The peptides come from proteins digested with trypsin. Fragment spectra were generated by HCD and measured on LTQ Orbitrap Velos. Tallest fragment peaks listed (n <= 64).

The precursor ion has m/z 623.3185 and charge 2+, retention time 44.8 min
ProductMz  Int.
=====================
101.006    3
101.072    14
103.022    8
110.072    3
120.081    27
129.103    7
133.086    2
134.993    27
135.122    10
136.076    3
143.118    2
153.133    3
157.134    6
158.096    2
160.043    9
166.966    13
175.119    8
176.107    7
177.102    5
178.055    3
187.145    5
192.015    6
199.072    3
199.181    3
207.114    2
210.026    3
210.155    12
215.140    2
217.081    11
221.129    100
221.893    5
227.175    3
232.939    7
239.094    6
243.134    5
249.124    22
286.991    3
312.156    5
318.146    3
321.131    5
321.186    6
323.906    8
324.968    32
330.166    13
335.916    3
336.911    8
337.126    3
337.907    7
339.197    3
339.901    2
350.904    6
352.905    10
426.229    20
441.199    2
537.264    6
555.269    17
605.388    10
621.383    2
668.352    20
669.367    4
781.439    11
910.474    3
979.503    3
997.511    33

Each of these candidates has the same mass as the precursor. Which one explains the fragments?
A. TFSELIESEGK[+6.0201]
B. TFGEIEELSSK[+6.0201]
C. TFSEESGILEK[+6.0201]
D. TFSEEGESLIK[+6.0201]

Answer A: TFSELIESEGK[+6.0201]. Per candidate, the matched b and y ions number 10 for A, 3 for B, 5 for C and 5 for D.

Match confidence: firm, 99%
Ions assigned:
153.133: y1
210.155: y2
339.197: y3
426.229: y4
555.269: y5
668.352: y6
781.439: y7
910.474: y8
997.511: y9
249.124: b2
135.122: y1-18
321.186: y3-18
537.264: y5-18
979.503: y9-18
318.146: b3-18
221.129: a2
199.072: SE-18 internal
199.181: LI-28 internal
215.140: EL-28 internal
217.081: SE internal
227.175: LI internal
243.134: EL internal
312.156: SEL-18 internal
330.166: SEL internal
120.081: F immonium